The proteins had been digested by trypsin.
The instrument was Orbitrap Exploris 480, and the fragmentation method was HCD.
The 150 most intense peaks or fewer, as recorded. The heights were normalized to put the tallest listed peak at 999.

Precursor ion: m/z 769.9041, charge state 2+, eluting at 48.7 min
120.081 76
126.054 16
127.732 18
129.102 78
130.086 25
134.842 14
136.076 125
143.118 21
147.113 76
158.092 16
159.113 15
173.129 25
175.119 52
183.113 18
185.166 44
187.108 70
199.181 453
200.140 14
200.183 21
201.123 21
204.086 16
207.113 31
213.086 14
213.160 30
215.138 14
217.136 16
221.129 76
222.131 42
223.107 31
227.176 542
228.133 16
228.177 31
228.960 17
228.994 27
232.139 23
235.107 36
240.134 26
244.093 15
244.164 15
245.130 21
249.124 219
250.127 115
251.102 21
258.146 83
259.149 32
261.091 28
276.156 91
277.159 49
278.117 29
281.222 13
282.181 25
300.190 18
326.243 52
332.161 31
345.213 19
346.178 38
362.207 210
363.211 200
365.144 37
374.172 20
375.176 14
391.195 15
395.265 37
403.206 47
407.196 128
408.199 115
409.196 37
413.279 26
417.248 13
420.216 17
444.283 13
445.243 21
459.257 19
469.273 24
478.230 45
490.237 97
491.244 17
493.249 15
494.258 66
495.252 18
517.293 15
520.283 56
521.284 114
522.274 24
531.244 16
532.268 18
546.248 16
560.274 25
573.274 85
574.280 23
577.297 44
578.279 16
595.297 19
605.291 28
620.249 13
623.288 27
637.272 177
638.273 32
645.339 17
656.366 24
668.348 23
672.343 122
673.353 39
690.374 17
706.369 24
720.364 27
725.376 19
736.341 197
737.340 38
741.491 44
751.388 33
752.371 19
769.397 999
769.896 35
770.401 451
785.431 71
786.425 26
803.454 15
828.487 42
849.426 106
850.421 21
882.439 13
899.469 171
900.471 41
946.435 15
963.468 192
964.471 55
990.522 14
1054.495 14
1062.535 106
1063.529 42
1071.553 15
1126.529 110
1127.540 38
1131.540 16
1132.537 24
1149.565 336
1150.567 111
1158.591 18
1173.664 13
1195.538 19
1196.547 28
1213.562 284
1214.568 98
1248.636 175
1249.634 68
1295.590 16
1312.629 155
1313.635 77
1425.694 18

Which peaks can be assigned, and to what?
136.076: immonium Y
158.092: y1-NH3
159.113: internal VS-CO
175.119: y1
185.166: internal LV-CO
187.108: internal VS
199.181: a2
200.140: internal NL-CO
200.183: a2 iso1
213.160: internal LV
223.107: internal SY-CO
227.176: b2
228.133: internal NL
228.177: b2 iso1
232.139: y2
251.102: internal SY
282.181: internal LVS-H2O
300.190: internal LVS
326.243: b3
365.144: internal SYN
391.195: internal YNL
395.265: b4-H2O
403.206: y4
413.279: b4
478.230: internal SYNL
490.237: y5
491.244: y5 iso1
573.274: y6-CH4SO
574.280: y6-CH4SO iso1
620.249: y6-NH3
637.272: y6
638.273: y6 iso1
672.343: y7-CH4SO
736.341: y7
737.340: y7 iso1
785.431: y8-CH4SO
849.426: y8
899.469: y9-CH4SO
900.471: y9-CH4SO iso1
946.435: y9-NH3
963.468: y9
964.471: y9 iso1
1062.535: y10-CH4SO
1063.529: y10-CH4SO iso1
1126.529: y10
1127.540: y10 iso1
1149.565: y11-CH4SO
1150.567: y11-CH4SO iso1
1196.547: y11-NH3
1213.562: y11
1214.568: y11 iso1
1248.636: y12-CH4SO
1249.634: y12-CH4SO iso1
1312.629: y12
1313.635: y12 iso1

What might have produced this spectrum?
* ILVSYNLVM(ox)SGNGR | secure, 99%

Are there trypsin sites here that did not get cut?
No.